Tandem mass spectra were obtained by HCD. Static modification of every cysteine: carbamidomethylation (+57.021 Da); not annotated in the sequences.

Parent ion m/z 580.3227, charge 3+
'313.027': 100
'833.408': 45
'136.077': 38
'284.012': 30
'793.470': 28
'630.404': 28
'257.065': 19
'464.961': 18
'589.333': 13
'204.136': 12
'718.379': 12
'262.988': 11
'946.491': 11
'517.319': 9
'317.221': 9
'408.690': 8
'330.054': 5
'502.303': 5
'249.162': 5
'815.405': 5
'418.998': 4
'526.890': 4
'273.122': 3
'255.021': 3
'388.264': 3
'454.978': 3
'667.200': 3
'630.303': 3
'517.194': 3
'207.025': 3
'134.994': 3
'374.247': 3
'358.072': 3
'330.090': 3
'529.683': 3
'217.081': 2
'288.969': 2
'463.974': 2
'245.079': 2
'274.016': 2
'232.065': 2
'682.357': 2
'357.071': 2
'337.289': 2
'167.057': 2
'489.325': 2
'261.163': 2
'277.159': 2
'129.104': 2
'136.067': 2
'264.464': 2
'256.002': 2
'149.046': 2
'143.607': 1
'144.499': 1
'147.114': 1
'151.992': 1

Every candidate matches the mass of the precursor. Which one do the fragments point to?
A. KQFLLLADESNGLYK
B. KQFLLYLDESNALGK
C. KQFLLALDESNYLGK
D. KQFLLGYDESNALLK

B, which is KQFLLYLDESNALGK. b and y ions with a match: 3 for A, 11 for B, 5 for C and 3 for D.

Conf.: 0.99
Assignments:
* 833.408 = y8
* 136.077 = imm Y
* 793.470 = b6
* 630.404 = b5
* 589.333 = y6
* 204.136 = y2
* 718.379 = y7
* 946.491 = y9
* 517.319 = b4
* 317.221 = y3
* 408.690 = y8-NH3++
* 502.303 = y5
* 249.162 = int. LY-CO
* 273.122 = int. SNA
* 388.264 = y4
* 374.247 = int. FLL
* 245.079 = int. DE
* 489.325 = a4
* 261.163 = int. FL
* 277.159 = int. LY
* 129.104 = y1-H2O
* 147.114 = y1